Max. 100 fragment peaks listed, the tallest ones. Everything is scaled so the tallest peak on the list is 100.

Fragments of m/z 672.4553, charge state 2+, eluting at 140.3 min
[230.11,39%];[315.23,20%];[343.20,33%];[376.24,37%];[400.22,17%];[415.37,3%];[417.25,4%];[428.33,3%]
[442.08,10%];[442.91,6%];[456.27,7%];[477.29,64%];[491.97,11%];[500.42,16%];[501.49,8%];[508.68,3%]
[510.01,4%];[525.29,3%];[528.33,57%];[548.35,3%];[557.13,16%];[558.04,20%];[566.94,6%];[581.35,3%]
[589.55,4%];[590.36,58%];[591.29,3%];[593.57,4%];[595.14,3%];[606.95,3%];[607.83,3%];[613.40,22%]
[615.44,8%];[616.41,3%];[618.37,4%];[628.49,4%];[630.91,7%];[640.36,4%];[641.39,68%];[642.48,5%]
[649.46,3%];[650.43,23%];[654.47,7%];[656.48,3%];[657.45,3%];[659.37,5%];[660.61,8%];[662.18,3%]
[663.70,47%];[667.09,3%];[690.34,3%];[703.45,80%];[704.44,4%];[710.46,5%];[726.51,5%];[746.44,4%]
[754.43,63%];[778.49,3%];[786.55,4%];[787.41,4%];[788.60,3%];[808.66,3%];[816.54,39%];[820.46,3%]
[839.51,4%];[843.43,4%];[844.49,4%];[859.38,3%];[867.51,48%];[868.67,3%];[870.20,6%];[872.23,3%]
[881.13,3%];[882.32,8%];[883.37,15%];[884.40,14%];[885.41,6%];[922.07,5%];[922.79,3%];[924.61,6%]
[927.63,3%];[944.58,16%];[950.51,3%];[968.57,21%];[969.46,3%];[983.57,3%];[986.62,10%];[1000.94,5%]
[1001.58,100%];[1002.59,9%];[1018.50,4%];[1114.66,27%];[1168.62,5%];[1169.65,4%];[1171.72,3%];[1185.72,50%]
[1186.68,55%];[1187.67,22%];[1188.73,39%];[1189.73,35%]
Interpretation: (+229.16)-IGQILLTK(+229.16)
How sure: 99%
Other candidates: -
Elemental formula: C57[13C]8H116N12[15N]2O15 | Calculated mass: 1342.8954 Da | Explained intensity: 58% | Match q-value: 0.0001 | Neutral mass: 1342.896 Da | Order taken from the database: none
Peak assignments: 315.23 -> a1, 343.20 -> b1, 376.24 -> y1, 400.22 -> b2, 477.29 -> y2, 500.42 -> a3, 528.33 -> b3, 590.36 -> y3, 591.29 -> y3 M+1, 613.40 -> a4, 641.39 -> b4, 642.48 -> b4 M+1, 663.70 -> precursor-H2O^2, 703.45 -> y4, 704.44 -> y4 M+1, 726.51 -> a5, 754.43 -> b5, 816.54 -> y5, 839.51 -> a6, 867.51 -> b6, 868.67 -> b6 M+1, 927.63 -> y6-NH3, 944.58 -> y6, 950.51 -> b7-H2O, 968.57 -> b7, 969.46 -> b7 M+1, 983.57 -> y7-H2O, 1001.58 -> y7, 1002.59 -> y7 M+1

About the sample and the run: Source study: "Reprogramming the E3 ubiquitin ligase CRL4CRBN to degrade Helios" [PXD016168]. The sample comes from Homo sapiens. Conditions of this sample: run type: fraction series; strain: Jurkat; material: cells; health: T-cell acute lymphoblastic leukemia cell line; time: 4 hours; tmt channels: vehicle (DMSO) x3, ALV1 1 µM, ALV2 1 µM; fraction: 6. Proteins were digested with trypsin. Run on Orbitrap Fusion Lumos, fragmented with CID. Fragment m/z values are accurate only to about 0.5.